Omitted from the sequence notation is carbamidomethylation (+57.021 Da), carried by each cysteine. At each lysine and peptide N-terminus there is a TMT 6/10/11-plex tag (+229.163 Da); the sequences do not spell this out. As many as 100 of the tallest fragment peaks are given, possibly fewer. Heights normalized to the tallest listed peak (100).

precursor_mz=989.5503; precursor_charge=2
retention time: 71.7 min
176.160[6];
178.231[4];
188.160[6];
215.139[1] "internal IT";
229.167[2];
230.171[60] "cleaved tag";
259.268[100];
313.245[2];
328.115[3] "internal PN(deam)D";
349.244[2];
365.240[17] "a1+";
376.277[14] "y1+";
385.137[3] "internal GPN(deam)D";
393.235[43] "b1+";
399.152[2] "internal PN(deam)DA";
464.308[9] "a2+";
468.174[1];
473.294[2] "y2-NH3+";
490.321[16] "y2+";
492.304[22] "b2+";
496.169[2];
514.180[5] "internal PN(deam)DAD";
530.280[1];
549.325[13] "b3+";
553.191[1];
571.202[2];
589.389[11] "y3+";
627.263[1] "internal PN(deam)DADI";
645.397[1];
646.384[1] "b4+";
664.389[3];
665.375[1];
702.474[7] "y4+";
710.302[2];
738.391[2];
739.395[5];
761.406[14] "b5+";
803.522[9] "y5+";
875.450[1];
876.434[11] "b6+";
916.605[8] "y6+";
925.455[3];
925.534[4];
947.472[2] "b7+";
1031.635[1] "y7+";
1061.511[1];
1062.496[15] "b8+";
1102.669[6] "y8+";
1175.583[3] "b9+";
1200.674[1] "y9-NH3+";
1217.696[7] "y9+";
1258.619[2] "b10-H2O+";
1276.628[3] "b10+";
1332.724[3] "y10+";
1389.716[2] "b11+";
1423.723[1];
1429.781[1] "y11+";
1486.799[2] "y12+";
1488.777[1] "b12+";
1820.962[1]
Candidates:
1. YVGPN(deam)DADITLVNK (very strong, 99%)
PTMs: deamidation on N5
Precursor mass error: +1.8 ppm
Share of listed intensity explained: 68%
Neutral mass: 1977.086 Da

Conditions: Source species: Bacillus subtilis PY79. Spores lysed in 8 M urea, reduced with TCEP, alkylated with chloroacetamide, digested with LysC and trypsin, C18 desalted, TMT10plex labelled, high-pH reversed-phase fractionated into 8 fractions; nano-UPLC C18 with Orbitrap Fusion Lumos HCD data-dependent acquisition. Conditions of this sample: strain: PY79; material: mature spores; extract: high pH reversed-phase peptide fraction; fraction: 3. The digesting enzyme was trypsin.